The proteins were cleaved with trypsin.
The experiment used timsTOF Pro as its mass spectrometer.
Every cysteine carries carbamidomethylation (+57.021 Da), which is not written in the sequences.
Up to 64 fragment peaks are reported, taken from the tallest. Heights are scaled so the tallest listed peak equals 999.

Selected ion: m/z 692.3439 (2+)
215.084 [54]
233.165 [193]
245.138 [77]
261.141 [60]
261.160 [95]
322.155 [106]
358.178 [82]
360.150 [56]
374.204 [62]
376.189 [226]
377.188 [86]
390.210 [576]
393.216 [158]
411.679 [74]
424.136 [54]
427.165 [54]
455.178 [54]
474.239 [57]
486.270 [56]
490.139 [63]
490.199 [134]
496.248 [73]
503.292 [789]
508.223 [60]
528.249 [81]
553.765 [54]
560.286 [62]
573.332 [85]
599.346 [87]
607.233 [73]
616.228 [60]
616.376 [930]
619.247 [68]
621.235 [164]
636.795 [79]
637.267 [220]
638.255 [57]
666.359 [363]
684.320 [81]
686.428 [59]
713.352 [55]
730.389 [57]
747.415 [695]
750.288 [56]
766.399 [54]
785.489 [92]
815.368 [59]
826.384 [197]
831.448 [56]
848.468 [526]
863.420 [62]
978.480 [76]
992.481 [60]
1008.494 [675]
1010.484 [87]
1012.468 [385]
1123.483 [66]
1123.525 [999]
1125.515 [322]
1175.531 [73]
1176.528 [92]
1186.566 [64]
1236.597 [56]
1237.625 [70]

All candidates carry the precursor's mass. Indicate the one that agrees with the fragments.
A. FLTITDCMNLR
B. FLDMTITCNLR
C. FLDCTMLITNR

Select C (FLDCTMLITNR).

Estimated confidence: high, 99%
Identified fragments: {"y3": 390.210, "y4": 503.292, "y5": 616.376, "y6": 747.415, "y7": 848.468, "y8": 1008.494, "y9": 1123.525, "y10": 1236.597, "b2": 261.160, "b3": 376.189, "b5": 637.267, "y4-NH3": 486.270, "y5-NH3": 599.346, "y6-NH3": 730.389, "y7-NH3": 831.448, "b3-H2O": 358.178, "b5-H2O": 619.247, "b6-H2O": 750.288, "a2": 233.165, "int. LDCT": 490.199}